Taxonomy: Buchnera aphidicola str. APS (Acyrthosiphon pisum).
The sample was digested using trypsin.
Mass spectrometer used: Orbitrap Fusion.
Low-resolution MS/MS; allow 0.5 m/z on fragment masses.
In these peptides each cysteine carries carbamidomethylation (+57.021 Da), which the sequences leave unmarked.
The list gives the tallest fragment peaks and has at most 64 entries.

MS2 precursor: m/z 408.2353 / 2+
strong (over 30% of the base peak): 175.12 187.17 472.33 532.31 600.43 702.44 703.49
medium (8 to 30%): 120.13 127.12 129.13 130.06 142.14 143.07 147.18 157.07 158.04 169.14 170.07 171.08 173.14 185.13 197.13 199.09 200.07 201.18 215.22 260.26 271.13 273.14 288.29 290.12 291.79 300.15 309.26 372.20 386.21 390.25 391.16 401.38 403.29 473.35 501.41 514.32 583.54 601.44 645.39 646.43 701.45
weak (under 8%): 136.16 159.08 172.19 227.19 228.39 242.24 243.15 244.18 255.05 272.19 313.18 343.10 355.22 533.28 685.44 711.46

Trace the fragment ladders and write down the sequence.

With m/z 408.2353 and charge 2+, the precursor has a neutral mass of 814.456 Da.

y series, C-terminal end first, starting from the mass of water plus a proton (19.018):
y1 175.12: +156.10 = R
y2 290.12: +115.00 = D
y3 403.29: +113.17 = L/I
y4 532.31: +129.02 = E
y5 645.39: +113.08 = L/I
y6 702.44: +57.05 = G
Subtract the last y ion from the whole peptide (MH+): 113.02 = L/I

The matched peptide is IGIELDR, calculated mass 814.455 Da. The ladders do not distinguish L from I.

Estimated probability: 99%
Peak assignments: {"y6": 702.44, "y1": 175.12, "y4": 532.31, "y6 13C": 703.49, "a2": 143.07, "b2": 171.08, "y3": 403.29, "y5": 645.39, "y2-NH3": 273.14, "y3-NH3": 386.21, "y2": 290.12, "y4-H2O": 514.32, "y5 13C": 646.43, "y4 13C": 533.28, "y6-NH3": 685.44}